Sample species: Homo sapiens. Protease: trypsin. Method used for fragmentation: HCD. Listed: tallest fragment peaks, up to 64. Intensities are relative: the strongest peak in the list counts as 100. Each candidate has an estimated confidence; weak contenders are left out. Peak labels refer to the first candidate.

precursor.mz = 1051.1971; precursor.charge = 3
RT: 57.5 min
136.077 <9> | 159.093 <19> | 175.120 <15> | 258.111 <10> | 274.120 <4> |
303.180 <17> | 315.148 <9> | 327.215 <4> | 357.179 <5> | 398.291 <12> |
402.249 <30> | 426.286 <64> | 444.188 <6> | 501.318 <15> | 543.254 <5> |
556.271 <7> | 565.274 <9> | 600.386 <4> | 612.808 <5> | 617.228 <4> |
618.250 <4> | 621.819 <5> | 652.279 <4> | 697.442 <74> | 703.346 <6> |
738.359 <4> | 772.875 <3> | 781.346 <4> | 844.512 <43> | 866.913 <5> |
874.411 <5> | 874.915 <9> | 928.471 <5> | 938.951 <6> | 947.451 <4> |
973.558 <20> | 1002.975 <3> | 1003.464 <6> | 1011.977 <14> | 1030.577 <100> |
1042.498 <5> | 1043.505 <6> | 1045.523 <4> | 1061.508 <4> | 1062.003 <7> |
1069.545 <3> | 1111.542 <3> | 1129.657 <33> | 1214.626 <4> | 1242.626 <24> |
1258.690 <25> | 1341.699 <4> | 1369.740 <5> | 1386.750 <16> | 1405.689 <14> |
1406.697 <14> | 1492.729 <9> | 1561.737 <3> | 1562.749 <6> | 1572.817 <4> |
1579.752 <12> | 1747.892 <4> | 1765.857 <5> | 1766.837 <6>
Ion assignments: 136.077 immonium Y; 159.093 immonium W; 175.120 y1; 258.111 internal QE; 274.120 internal SW; 303.180 y2; 315.148 internal WQ; 327.215 b3; 357.179 internal QEV; 398.291 a4; 402.249 y3; 426.286 b4; 444.188 internal WQE; 501.318 y4; 556.271 b10-H2O++; 565.274 b10++; 600.386 y5; 612.808 b11-H2O++; 617.228 internal PM(+15.99)EEN; 621.819 b11++; 697.442 y6; 703.346 b12++; 738.359 b13-NH3++; 844.512 y7; 874.411 b15-H2O++; 874.915 b15-NH3++; 928.471 b8; 947.451 b16++; 973.558 y8; 1002.975 b17-H2O++; 1003.464 b17-NH3++; 1011.977 b17++; 1030.577 y9; 1042.498 b9; 1043.505 b9 M+1; 1045.523 precursor-NH3+++; 1061.508 b18++; 1062.003 b18++ M+1; 1214.626 a11; 1242.626 b11; 1258.690 y11; 1341.699 b12-CH4SO; 1386.750 y12; 1405.689 b12; 1406.697 b12 M+1; 1492.729 b13; 1561.737 b14-H2O; 1562.749 b14-H2O M+1; 1572.817 y13; 1579.752 b14
Likeliest peptide: RGLVPM(+15.99)EENSIYSSWQEVGEFPVVVQR (99%)
Mods: oxidation on M6; Precursor mass error: +7.9 ppm; Matched intensity: 89%; From protein: Docking protein 3 (DOK3, Q7L591); Protein positions: 197-223; Taxon: Homo sapiens; Measured neutral mass: 3150.569 Da; Order taken from the database: R1-L3, P5-E8